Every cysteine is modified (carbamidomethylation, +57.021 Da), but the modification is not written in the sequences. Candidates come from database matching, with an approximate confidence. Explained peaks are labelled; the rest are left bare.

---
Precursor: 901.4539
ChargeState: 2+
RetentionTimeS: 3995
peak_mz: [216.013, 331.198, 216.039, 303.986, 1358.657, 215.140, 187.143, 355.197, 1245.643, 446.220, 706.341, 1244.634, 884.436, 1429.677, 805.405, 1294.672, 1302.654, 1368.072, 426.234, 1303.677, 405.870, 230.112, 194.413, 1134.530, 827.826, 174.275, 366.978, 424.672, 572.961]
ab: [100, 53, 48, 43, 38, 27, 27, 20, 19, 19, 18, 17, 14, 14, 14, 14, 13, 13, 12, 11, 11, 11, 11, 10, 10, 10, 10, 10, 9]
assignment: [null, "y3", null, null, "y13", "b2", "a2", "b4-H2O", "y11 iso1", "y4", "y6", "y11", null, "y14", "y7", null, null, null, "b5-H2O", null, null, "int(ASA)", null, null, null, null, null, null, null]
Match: TLASAGGPDNLVM(+15.99)LDPSK (probable)
Mass error: +0.3 ppm | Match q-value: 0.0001 | Observed mass: 1800.893 Da

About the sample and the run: Material from Danio rerio was analysed. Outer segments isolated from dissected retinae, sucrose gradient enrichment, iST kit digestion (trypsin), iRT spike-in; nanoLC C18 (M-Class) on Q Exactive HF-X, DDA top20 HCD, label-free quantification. Conditions of this sample: material: photoreceptor outer segments (retina); genotype: bbs1 knockout; time: adult, 5 months; extract: sucrose gradient enriched outer segments. Proteolytic enzyme: trypsin. The fragments were produced by HCD.